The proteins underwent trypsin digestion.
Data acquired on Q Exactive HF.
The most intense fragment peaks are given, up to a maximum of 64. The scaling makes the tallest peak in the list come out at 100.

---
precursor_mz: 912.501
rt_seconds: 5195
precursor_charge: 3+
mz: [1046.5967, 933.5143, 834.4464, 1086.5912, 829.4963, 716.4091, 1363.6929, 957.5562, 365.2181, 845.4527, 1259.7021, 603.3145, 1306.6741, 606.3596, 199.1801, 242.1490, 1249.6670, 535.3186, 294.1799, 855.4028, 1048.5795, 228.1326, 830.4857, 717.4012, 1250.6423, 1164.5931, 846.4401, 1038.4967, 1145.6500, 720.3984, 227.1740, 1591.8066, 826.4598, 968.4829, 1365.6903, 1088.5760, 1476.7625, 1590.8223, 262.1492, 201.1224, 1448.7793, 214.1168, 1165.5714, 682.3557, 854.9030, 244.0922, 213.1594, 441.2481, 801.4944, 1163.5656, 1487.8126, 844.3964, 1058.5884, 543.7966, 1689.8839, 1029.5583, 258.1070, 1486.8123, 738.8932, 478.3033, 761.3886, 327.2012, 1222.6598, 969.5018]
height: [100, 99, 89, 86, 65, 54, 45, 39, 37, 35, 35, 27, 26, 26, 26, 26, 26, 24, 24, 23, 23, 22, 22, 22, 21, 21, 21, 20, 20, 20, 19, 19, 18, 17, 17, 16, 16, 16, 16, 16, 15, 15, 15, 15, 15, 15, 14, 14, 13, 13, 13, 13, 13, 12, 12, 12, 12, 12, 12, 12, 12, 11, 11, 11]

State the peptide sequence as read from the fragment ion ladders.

Precursor record: m/z 912.501 | charge 3+ | neutral mass 2734.481 Da.

The y-ion series, read from the C-terminus, with a start of 19.018 (water plus a proton):
y2 294.1799: +275.1621 = maybe F + K; order not shown
y3 365.2181: +71.0382 = A
y4 478.3033: +113.0852 = L/I
y5 535.3186: +57.0153 = G
y6 606.3596: +71.0410 = A
y7 720.3984: +114.0388 = N
y8 834.4464: +114.0480 = N
y9 933.5143: +99.0679 = V
y10 1046.5967: +113.0824 = L/I
y11 1145.6500: +99.0533 = V
y12 1259.7021: +114.0521 = N
y 1486.8123: +227.1102 = maybe L/I + N, or Q + V; order not shown
Subtract the last y ion from the whole peptide (MH+): 1248.68 = residues left unassigned

b series from the N-terminal end, starting value H+ (1.007):
b 603.3145: +602.3072 = residues left unassigned
b 716.4091: +113.0946 = L/I
b 829.4963: +113.0872 = L/I
b 957.5562: +128.0599 = Q
b 1086.5912: +129.0350 = E
b 1249.6670: +163.0758 = Y
b 1306.6741: +57.0071 = G
b 1363.6929: +57.0188 = G
b 1476.7625: +113.0696 = L/I
b 1590.8223: +114.0598 = N
b 1689.8839: +99.0616 = V

What the steps support is (602.3072 Da)LLQEYGGLNVLVNNAGLA(275.1621 Da); they leave the rest open. Leu and Ile weigh the same, so both are written L.

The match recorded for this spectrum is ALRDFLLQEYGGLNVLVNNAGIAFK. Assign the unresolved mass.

ALRDF accounts for the 602.3072 gap (calc. 602.318).
FK accounts for the 275.1621 gap (calc. 275.163).
Calculated mass 2734.481 Da; observed 2734.481 Da.

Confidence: high
Matched peaks: internal LL-CO 199.1801 | internal VL 213.1594 | internal NV 214.1168 | internal LL 227.1740 | internal LN 228.1326 | internal LQ 242.1490 | internal QE 258.1070 | y2 294.1799 | internal LNV 327.2012 | y3 365.2181 | y4 478.3033 | y5 535.3186 | b9²⁺ 543.7966 | b5 603.3145 | y6 606.3596 | b12²⁺ 682.3557 | b6 716.4091 | y7 720.3984 | b13²⁺ 738.8932 | a7 801.4944 | b7 829.4963 | y8 834.4464 | b15²⁺ 845.4527 | y9 933.5143 | b8 957.5562 | y10-NH3 1029.5583 | y10 1046.5967 | y20-NH3²⁺ 1058.5884 | b9 1086.5912 | y11 1145.6500 | b10 1249.6670 | y12 1259.7021 | b11 1306.6741 | b12 1363.6929 | a13 1448.7793 | b13 1476.7625 | y15 1486.8123 | y15 M+1 1487.8126 | b14 1590.8223 | b15 1689.8839